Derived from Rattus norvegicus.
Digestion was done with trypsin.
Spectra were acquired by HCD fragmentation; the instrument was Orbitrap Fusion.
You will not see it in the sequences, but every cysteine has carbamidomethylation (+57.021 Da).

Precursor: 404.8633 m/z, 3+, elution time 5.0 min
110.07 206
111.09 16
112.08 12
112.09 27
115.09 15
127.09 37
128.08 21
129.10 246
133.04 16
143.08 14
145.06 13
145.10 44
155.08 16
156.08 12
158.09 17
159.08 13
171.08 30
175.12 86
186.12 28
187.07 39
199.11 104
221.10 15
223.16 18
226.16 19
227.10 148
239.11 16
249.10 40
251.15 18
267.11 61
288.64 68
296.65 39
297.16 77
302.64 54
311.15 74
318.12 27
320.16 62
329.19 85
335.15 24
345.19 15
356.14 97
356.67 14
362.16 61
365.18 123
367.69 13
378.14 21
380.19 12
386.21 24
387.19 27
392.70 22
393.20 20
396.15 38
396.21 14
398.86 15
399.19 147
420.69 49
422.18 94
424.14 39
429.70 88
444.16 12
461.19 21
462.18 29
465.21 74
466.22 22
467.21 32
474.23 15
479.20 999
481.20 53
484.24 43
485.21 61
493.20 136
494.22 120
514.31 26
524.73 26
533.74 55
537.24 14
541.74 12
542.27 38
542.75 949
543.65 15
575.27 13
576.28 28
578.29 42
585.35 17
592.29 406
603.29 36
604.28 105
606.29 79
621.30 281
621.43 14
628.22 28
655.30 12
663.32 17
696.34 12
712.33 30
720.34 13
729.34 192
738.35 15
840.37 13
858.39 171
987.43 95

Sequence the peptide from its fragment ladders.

Taking the precursor at m/z 404.8633 with its charge of 3+, we get a neutral mass of 1211.568 Da.

Start at 19.018 (water plus a proton) and follow the y series from the C-terminus:
y1 175.12: +156.10 = R
y2 335.15: +160.03 = C(+57.02)
y3 422.18: +87.03 = S
y4 479.20: +57.02 = G
y5 592.29: +113.09 = L/I
y6 729.34: +137.05 = H
y7 858.39: +129.05 = E
y8 987.43: +129.04 = E
Delta mass, final y ion to intact peptide (MH+): 225.15 = a gap that fits K + P (order open)

b series | from N-terminus | start H+ (1.007):
b2 226.16: +225.15 = a gap that fits K + P (order open)
b4 484.24: +258.08 = a gap consistent with E + E
b5 621.30: +137.06 = H

Result: (225.15 Da)EEHLGSCR, incomplete where a mass is shown. Leu and Ile weigh the same, so both are written L.

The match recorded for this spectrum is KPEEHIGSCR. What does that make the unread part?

225.15 Da is KP, whose residues add up to 225.148.
Total: 1211.572 Da calculated, 1211.568 Da from the precursor.

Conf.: 99%
What each peak is:
  175.12 y1
  335.15 y2
  422.18 y3
  479.20 y4
  592.29 y5
  296.65 y5++
  729.34 y6
  365.18 y6++
  858.39 y7
  429.70 y7++
  987.43 y8
  494.22 y8++
  542.75 y9++
  362.16 y9+++
  226.16 b2
  484.24 b4
  621.30 b5
  311.15 b5++
  367.69 b6++
  396.21 b7++
  158.09 y1-NH3
  318.12 y2-NH3
  461.19 y4-H2O
  462.18 y4-NH3
  840.37 y7-H2O
  420.69 y7-H2O++
  485.21 y8-H2O++
  533.74 y9-H2O++
  467.21 b4-NH3
  603.29 b5-H2O
  604.28 b5-NH3
  302.64 b5-NH3++
  398.86 p-H2O+++
  399.19 p-NH3+++
  145.06 int(GS)
  199.11 int(PE-CO)
  223.16 int(HI-CO)
  227.10 int(PE)
  239.11 int(EH-CO)
  249.10 int(EH-H2O)
  251.15 int(HI)
  267.11 int(EH)
  356.14 int(PEE)
  380.19 int(EHI)
  493.20 int(PEEH)
  606.29 int(PEEHI)
  110.07 H immonium
  112.09 R-NH3 immonium
  133.04 C(cam) immonium